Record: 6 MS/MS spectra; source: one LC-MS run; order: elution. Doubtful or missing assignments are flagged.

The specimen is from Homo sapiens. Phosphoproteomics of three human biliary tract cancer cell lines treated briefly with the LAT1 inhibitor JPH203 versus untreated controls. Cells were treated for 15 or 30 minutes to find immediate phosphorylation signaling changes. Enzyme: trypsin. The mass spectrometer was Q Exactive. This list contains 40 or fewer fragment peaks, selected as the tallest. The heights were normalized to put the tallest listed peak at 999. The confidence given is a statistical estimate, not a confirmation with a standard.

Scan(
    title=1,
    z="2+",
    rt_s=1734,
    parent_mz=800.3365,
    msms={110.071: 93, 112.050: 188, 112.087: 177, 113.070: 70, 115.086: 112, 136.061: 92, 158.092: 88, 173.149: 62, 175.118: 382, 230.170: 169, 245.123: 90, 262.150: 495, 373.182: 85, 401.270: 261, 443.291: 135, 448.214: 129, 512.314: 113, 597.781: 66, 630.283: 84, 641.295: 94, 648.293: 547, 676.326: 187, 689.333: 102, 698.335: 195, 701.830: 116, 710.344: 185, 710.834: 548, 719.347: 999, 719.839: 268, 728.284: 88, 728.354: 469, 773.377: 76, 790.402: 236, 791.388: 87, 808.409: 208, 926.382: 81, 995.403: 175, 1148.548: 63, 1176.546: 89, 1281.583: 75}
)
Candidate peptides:
* (tmt)-GRSYDS(ph)SM(ox)ESR (0.55)
* (tmt)-GRSYDSS(ph)M(ox)ESR (0.35)
Source protein: Pre-mRNA-splicing factor CWC22 homolog (CWC22, Q9HCG8)
Annotated peaks (top candidate): 262.15: y(2); 175.12: y(1); 790.40: b(5)-18; 808.41: b(5); 112.09: immonium R-17; 230.17: cleaved tag; 443.29: b(2); 512.31: b(3)-18; 245.12: y(2)-17; 158.09: y(1)-17; 791.39: b(5)-17; 373.18: y(3)-18

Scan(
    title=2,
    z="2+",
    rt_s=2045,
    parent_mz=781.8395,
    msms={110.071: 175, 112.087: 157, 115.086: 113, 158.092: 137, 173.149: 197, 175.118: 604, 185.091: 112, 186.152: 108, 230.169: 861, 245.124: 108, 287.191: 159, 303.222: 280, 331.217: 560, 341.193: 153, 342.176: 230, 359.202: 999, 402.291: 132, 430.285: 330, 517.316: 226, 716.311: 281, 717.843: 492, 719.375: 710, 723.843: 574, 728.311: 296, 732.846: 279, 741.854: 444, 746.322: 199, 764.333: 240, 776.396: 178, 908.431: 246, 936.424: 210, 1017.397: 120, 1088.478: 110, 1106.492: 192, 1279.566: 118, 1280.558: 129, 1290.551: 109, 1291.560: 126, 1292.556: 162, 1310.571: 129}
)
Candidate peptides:
* (tmt)-TVSSDGC(cam)ST(ph)PSR (0.85)
* (tmt)-TVSSDGC(cam)S(ph)TPSR (0.10)
Modifications: a TMT 6/10/11-plex tag on the N-terminus, carbamidomethylation on C7 and phosphorylation on T9 | Source protein: TP53-binding protein 1 (TP53BP1, Q12888)
Annotated peaks (top candidate): 359.20: y(3); 230.17: cleaved tag; 719.38: b(5); 175.12: y(1); 331.22: b(1); 430.29: b(2); 303.22: a(1); 732.85: prec-98^2; 908.43: a(7); 342.18: y(3)-17; 517.32: b(3); 936.42: b(7); 746.32: y(7)-98; 1106.49: b(9)-98; 776.40: b(6); 112.09: immonium R-17; 341.19: y(3)-18; 158.09: y(1)-17; 402.29: a(2); 185.09: int PS; 245.12: y(2)-17

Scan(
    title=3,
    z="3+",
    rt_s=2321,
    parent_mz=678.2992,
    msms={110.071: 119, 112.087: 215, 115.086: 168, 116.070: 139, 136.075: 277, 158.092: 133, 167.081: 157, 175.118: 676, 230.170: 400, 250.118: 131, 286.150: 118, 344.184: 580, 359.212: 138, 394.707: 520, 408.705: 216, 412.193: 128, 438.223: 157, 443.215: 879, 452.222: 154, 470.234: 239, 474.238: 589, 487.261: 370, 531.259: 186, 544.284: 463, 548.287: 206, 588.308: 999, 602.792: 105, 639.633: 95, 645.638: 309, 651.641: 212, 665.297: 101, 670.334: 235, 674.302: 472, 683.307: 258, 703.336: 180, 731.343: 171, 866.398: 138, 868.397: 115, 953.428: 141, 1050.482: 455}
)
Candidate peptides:
* (tmt)-EDGRES(ph)PSYDTPSQR (0.99)
Modifications: a TMT 6/10/11-plex tag on the N-terminus and phosphorylation on S6 | Source protein: Sodium bicarbonate cotransporter 3 (SLC4A7, Q9Y6M7)
Annotated peaks: 588.31: y(5); 443.22: b(6)-98^2; 175.12: y(1); 474.24: b(2); 344.18: b(4)^2; 674.30: b(10)-98^2; 1050.48: y(9); 230.17: cleaved tag; 487.26: y(4); 645.64: prec-98^3; 136.08: immonium Y; 470.23: y(4)-17; 670.33: b(4)-17; 408.71: b(5)^2; 112.09: immonium R-17; 531.26: b(3); 703.34: y(6); 731.34: y(13)-98^2; 953.43: y(8); 866.40: y(7); 359.21: b(1); 158.09: y(1)-17; 286.15: y(2)-17

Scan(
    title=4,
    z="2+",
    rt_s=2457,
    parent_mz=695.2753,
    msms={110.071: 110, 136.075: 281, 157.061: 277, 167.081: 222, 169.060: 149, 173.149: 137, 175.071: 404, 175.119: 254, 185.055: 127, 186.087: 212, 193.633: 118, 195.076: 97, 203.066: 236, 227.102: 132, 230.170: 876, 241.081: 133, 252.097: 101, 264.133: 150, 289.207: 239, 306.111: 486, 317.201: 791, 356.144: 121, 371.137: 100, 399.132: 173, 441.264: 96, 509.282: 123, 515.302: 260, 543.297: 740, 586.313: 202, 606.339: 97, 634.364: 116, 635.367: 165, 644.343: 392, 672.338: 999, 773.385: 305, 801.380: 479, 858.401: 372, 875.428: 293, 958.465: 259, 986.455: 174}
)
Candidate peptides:
* (tmt)-SPEEEGQMS(ph)S (0.75)
* (tmt)-SPEEEGQMSS(ph) (0.25)
Source protein: Serine/arginine-rich splicing factor 8 (SRSF8, Q9BRL6)
Annotated peaks (top candidate): 672.34: b(4); 230.17: cleaved tag; 317.20: b(1); 543.30: b(3); 306.11: y(3)-98; 801.38: b(5); 175.07: y(2)-98; 644.34: a(4); 858.40: b(6); 773.39: a(5); 515.30: a(3); 958.47: a(7); 289.21: a(1); 186.09: int GQ; 986.46: b(7); 227.10: int PE; 356.14: int PEE

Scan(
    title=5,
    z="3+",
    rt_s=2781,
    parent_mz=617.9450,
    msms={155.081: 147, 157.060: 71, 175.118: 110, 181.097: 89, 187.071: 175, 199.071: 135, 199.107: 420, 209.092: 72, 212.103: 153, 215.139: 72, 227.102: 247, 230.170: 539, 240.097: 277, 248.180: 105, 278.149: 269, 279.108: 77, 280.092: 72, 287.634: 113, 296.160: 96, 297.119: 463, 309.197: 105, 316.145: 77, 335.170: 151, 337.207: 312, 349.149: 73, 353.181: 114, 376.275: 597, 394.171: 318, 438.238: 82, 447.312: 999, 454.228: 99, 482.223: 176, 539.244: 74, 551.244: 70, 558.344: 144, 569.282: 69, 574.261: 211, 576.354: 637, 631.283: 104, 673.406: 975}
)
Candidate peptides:
* (ac)-S(ph)QGPPTGESSEPEAK(tmt) (0.98)
Modifications: acetylation on the N-terminus, phosphorylation on S1 and a TMT 6/10/11-plex tag on K15 | Source protein: Nonsense-mediated mRNA decay factor SMG5 (SMG5, Q9UPR3)
Annotated peaks: 447.31: y(2); 673.41: y(4); 576.35: y(3); 376.28: y(1); 230.17: cleaved tag; 297.12: b(3)-98; 199.11: int PT; 394.17: b(4)-98; 337.21: y(4)^2; 240.10: b(2)-98; 278.15: int PPT-18; 227.10: int EP; 482.22: int PPTGE; 187.07: int GE; 155.08: int GP; 558.34: y(3)-18; 353.18: int GPPT; 296.16: int PPT; 181.10: int PT-18; 209.09: int EP-18

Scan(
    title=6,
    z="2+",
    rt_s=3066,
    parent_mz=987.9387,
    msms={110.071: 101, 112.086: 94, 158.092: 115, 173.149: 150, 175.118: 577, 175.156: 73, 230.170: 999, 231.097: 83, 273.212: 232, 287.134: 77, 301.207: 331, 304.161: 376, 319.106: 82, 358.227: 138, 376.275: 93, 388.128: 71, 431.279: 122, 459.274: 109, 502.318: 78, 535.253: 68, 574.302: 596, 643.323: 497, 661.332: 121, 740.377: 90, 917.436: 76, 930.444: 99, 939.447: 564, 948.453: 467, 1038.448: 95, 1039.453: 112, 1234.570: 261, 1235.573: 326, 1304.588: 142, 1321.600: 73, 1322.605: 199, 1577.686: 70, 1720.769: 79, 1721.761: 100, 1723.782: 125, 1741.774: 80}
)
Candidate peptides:
* (tmt)-AGTDS(ph)PVSC(cam)ASVTEER (0.98)
Modifications: a TMT 6/10/11-plex tag on the N-terminus, phosphorylation on S5 and carbamidomethylation on C9 | Source protein: Cell division cycle-associated protein 2 (CDCA2, Q69YH5)
Annotated peaks: 230.17: cleaved tag; 574.30: b(4); 175.12: y(1); 643.32: b(5)-98; 304.16: y(2); 301.21: b(1); 1235.57: y(11) 13C; 1234.57: y(11); 273.21: a(1); 358.23: b(2); 431.28: a(3); 158.09: y(1)-17; 1039.45: y(9) 13C; 459.27: b(3); 1038.45: y(9); 112.09: immonium R-17; 740.38: b(6)-98; 231.10: int TE; 319.11: int SC(cam)A; 287.13: y(2)-17